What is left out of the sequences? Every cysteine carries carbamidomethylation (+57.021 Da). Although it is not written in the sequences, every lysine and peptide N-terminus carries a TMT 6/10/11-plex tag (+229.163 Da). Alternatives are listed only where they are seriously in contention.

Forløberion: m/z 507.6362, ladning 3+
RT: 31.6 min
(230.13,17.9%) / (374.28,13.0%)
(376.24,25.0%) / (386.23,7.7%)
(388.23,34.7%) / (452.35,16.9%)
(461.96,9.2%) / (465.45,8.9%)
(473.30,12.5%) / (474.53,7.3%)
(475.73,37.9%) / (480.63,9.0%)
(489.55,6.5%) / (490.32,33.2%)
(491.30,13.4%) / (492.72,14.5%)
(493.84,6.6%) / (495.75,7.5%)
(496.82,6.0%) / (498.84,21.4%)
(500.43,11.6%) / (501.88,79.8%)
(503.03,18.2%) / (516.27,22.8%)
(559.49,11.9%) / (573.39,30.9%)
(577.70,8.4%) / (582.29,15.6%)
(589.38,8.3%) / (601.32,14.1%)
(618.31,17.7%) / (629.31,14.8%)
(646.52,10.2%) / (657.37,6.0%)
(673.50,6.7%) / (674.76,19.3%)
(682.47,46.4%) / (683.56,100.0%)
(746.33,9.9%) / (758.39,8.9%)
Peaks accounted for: precursor-18^3 (501.88), b4^2 (388.23), y2 (490.32), b7^2 (573.39), y1 (376.24), b6^2 or b2-17 (516.27), y3 (618.31), b5^2 (452.35), b3-17 (629.31), y3-17 (601.32), y2 isotope (491.30), y2-17 (473.30), b3 (646.52), y4 (746.33), b1 (386.23)
Peptide call: RFLEQQNK (0.99)
Theoretical neutral mass: 1519.8877 Da
Mass error: -0.6 ppm
Explained intensity: 45%
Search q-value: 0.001
Cleavage: one end was not made by the enzyme
Order not fixed by the main ion series: F2-L3

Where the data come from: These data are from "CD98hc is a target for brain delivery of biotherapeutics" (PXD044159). This one is from Homo sapiens. Digestion was done with trypsin. Recorded with CID fragmentation (instrument: Orbitrap Fusion). Expect fragment mass errors of up to 0.5 m/z.